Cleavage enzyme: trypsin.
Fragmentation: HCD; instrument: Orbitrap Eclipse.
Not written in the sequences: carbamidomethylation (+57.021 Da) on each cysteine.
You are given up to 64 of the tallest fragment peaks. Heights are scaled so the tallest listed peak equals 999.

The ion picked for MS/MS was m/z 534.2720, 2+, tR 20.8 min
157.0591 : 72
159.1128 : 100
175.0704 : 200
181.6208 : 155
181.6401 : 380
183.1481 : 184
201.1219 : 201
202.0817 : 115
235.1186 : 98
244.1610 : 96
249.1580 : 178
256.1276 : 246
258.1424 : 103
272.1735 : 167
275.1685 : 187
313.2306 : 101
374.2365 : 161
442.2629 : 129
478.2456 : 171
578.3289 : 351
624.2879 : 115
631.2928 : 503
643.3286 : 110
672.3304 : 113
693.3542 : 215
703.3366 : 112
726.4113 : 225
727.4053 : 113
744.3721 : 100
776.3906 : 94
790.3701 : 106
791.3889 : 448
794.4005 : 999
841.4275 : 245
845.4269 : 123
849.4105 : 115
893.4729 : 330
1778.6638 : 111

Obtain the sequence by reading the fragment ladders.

Precursor m/z 534.2720, charge 2+, neutral mass 1066.529 Da.

Here is the y series, read from the C-terminus and starting from water plus a proton (19.018):
y2 275.1685: +256.1507 = perhaps K + Q (order unknown)
y3 374.2365: +99.0680 = V
y5 578.3289: +204.0924 = perhaps F + G (order unknown)
y6 693.3542: +115.0253 = D
y7 794.4005: +101.0463 = T
y8 893.4729: +99.0724 = V
The whole peptide (MH+) lies 174.06 above the last y ion, matching a gap consistent with S + S

These singly charged ions give only part of the sequence: {174.06}VTD{204.0924}V{256.1507}.

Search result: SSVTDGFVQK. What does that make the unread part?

SS accounts for the 174.06 gap (calc. 174.064).
GF accounts for the 204.0924 gap (calc. 204.090).
QK accounts for the 256.1507 gap (calc. 256.154).
Whole peptide: calculated 1066.529 Da, measured 1066.529.

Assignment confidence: firm, 99%
Marked peaks:
275.1685  y(2)+ +QK
374.2365  y(3)+ +V
578.3289  y(5)+ +GF
693.3542  y(6)+ +D
794.4005  y(7)+ +T
893.4729  y(8)+ +V
175.0704  b(2)+ +SS
258.1424  y(2)-NH3+
776.3906  y(7)-H2O+
157.0591  b(2)-H2O+
256.1276  b(3)-H2O+